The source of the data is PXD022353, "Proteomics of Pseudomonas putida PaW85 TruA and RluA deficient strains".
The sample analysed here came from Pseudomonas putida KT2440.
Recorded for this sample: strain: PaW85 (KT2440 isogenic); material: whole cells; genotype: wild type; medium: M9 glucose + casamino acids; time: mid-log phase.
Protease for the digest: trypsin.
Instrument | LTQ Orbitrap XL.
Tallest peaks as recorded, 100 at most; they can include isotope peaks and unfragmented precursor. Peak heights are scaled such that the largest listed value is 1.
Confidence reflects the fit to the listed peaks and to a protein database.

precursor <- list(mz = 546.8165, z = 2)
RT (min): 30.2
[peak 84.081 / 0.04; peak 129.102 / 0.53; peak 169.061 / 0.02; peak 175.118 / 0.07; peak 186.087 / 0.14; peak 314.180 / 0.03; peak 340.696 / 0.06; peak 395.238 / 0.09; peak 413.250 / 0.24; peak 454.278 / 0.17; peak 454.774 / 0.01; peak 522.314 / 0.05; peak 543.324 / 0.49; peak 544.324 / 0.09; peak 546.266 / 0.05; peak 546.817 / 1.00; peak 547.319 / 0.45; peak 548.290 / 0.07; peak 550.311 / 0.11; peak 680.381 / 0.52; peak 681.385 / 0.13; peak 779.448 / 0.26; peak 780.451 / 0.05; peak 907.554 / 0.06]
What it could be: {"GQKVHPTGIR": 0.99}
Formula: C47H81N17O13
Monoisotopic mass: 1091.6200 Da
Cleavages seen: 5 of 9
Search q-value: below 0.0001
Residues the ladder does not order: G1-Q2, P6-I9
Peak labels:
mz,ion
175.118,y1
543.324,y5
680.381,y6
340.696,y6(2+)
779.448,y7
907.554,y8
454.278,y8(2+)
186.087,b2
314.180,b3
413.250,b4
550.311,b5
169.061,b2-NH3
395.238,b4-H2O
522.314,a5
546.817,parent(2+)
84.081,imm K-NH3
544.324,y5+i
547.319,parent(2+)+i
681.385,y6+i
780.451,y7+i